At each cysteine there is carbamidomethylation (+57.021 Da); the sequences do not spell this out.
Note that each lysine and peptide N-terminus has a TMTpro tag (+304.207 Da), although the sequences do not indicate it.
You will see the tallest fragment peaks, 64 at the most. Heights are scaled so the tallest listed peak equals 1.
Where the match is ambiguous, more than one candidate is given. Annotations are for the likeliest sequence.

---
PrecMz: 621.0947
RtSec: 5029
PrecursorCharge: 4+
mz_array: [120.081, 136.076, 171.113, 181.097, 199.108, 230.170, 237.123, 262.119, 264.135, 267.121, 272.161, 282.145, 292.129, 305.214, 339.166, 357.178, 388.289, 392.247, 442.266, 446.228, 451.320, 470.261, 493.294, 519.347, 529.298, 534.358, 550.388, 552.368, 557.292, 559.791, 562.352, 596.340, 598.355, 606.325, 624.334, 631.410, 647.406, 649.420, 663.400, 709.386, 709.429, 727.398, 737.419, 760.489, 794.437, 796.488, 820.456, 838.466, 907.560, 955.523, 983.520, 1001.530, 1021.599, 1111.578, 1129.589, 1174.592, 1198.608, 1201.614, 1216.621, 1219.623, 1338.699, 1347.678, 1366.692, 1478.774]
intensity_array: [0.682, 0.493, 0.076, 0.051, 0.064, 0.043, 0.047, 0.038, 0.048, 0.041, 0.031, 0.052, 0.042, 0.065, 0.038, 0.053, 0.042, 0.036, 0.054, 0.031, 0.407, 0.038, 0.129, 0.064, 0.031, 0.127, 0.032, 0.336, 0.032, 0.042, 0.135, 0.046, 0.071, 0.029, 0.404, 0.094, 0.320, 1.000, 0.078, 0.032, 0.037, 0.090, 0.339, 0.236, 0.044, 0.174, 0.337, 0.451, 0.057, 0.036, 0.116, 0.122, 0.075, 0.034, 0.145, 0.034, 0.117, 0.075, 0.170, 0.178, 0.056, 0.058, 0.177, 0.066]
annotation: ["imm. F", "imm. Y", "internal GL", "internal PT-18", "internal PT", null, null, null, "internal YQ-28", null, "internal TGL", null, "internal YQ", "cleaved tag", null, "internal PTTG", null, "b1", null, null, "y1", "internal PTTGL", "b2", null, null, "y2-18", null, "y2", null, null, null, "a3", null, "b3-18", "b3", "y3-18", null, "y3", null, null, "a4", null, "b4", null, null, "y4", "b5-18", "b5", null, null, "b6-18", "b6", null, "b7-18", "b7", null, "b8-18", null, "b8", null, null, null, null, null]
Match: STMLTYQSPTTGLFPTK
Estimated confidence: 0.99
Formula: C100[13C]14H183N21[15N]4O33S
Error: +0.6 ppm
Share of listed intensity explained: 72%
Bonds covered: 12 of 16
Protein match: Phosphorylase b kinase regulatory subunit (Phkb, Q5RKH5)
Stretches of unproven order: P9-L13

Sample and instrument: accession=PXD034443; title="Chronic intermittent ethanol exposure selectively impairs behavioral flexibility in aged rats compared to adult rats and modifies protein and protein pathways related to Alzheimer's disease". In terms of species, the sample is from Rattus norvegicus. Recorded for this sample: material: hippocampus; time: young adult (8 weeks old at start); tmt mix: ethanol gavage and water gavage rats; fraction: 18. Protein cleavage by trypsin. The spectra were recorded on Q Exactive HF.